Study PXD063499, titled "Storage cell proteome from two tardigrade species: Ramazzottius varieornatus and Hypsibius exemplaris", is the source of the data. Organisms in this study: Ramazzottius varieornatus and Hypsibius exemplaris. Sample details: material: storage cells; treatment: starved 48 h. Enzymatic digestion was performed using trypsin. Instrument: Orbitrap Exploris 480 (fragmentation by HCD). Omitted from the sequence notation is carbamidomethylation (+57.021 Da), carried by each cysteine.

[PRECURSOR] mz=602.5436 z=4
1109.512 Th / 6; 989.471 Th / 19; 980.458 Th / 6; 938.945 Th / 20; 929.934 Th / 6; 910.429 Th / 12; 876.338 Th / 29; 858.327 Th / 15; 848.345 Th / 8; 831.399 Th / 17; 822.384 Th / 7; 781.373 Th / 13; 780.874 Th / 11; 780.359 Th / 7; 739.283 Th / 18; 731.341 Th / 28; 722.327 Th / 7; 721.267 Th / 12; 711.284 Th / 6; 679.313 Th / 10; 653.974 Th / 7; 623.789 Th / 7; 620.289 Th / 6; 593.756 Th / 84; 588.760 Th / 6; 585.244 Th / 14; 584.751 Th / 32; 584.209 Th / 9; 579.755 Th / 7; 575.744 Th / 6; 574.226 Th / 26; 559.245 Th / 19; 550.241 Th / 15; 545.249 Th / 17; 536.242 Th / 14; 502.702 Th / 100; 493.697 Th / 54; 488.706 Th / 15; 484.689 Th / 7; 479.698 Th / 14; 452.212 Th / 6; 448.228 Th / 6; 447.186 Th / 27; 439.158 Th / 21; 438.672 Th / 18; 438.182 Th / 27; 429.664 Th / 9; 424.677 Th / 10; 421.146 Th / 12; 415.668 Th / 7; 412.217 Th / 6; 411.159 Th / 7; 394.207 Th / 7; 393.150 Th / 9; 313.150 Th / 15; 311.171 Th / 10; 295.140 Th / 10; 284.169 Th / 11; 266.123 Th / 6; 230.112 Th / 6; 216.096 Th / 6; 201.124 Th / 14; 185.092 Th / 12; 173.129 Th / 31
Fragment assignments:
y2 284.169
y5 679.313
y6 780.359
y9 1109.512
y10^2 623.789
y12^2 731.341
y13^2 780.874
y14^2 831.399
y16^2 910.429
y17^2 938.945
y18^2 989.471
b3 230.112
y12-H2O^2 722.327
y14-H2O^2 822.384
y17-H2O^2 929.934
y18-H2O^2 980.458
b4-H2O 313.150
b5-H2O 412.217
y13^2 isotope 781.373
Possible identities:
  AGTTVTGGTTVSQHTEVTHEEHK, 0.99
Mods: none
Formula: C99H159N31O39
Theoretical neutral mass: 2406.1411 Da
Error: +1.7 ppm
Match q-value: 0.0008
Protein: CAHS6 (RvY_01096-1, A0A1D1UM97)
Observed mass: 2406.145 Da
Order not fixed by the main ion series: A1-T3, T4-V5, G8-T9, S12-Q13, T15-V17, H19-E21, H22-K23